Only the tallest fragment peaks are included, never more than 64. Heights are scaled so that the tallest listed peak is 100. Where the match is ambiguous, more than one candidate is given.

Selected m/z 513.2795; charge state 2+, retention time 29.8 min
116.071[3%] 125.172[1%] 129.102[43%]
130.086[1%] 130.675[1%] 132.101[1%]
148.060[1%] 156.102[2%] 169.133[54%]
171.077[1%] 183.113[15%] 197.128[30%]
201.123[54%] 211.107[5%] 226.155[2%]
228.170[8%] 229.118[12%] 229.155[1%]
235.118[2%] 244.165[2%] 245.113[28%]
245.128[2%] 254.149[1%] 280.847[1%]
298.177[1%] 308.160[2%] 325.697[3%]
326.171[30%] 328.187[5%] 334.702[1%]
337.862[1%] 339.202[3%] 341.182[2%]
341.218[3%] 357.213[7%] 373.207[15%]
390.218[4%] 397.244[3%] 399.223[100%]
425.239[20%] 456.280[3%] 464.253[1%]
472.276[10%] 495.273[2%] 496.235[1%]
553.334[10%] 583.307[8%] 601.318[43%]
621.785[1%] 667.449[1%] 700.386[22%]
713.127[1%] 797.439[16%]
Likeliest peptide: EVPVEVKPE (0.99)
Precursor error: +0.4 ppm
Cleavages seen: 7 of 8
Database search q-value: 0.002
Neutral mass: 1024.544 Da
Cleavage: one end was not made by the enzyme
Stretches of unproven order: E1-V2
Marked peaks: 399.223: y(7)++ | 169.133: internal-VP-CO | 201.123: a(2)+ | 601.318: y(5)+ | 197.128: internal-VP | 326.171: b(3)+ | 245.113: y(2)+ | 700.386: y(6)+ | 425.239: b(4)+ | 797.439: y(7)+ | 373.207: y(3)+ | 229.118: b(2)+ | 553.334: internal-PVEVK | 472.276: y(4)+ | 228.170: internal-VK | 583.307: y(5)-H2O+ | 357.213: internal-EVK | 211.107: b(2)-H2O+ | 328.187: internal-VEV | 390.218: y(7)-H2O++ | 339.202: internal-EVK-H2O | 397.244: a(4)+ | 456.280: internal-VEVK | 308.160: b(3)-H2O+ | 226.155: internal-KP | 148.060: y(1)+ | 298.177: a(3)+

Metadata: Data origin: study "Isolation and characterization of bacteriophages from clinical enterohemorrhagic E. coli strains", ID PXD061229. The sample: organism: Escherichia phage; strain: phi346; material: CsCl-purified phage particles; shiga toxin gene: stx2a present. Proteins were cut into peptides with trypsin. Instrument = Orbitrap Fusion Lumos; fragmentation = HCD.